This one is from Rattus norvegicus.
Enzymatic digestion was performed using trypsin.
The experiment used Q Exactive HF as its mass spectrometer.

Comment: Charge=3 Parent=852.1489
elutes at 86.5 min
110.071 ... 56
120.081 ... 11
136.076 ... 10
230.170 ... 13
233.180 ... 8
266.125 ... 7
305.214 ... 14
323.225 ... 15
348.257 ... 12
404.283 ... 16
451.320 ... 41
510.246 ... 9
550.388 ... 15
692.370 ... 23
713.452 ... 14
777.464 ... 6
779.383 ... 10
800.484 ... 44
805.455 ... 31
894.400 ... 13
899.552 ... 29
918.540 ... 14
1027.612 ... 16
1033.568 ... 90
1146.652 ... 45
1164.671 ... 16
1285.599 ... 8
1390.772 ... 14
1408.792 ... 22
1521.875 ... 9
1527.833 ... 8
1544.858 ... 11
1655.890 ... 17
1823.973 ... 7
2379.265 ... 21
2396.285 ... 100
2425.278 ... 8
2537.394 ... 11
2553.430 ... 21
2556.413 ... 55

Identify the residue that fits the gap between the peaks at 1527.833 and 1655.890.
They sit 128.057 apart, and that matches glutamine (Q) (residue mass 128.059).

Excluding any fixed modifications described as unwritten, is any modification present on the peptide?
Yes, a TMTpro tag on the N-terminus, carbamidomethylation on C2 and a TMTpro tag on K16.

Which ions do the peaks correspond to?
* 451.320 = y1
* 550.388 = y2
* 713.452 = y3
* 800.484 = y4
* 899.552 = y5
* 1027.612 = y6
* 1164.671 = y7
* 1408.792 = y9
* 1521.875 = y10
* 404.283 = b1
* 692.370 = b3
* 805.455 = b4
* 918.540 = b5
* 1033.568 = b6
* 1146.652 = b7
* 1390.772 = b9
* 1527.833 = b10
* 1655.890 = b11
* 1823.973 = b13-H2O
* 777.464 = a4
* 266.125 = internal-HQ
* 510.246 = internal-PFHQ
* 110.071 = imm. H
* 120.081 = imm. F
* 136.076 = imm. Y
* 305.214 = cleaved tag

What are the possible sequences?
(+304.21)-VC(+57.02)QILDIPFHQVSYVK(+304.21)
Confidence in the match: 99%
Other possibilities: n/a

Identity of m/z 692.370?
mz=692.370; ion=b3; description=the first 3 residues (VCQ), charge 1+

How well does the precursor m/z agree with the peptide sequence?
The mass error is -1.0 ppm, as the calculated m/z is 852.1498.

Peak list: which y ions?
y1, y2, y3, y4, y5, y6, y7, y9 and y10.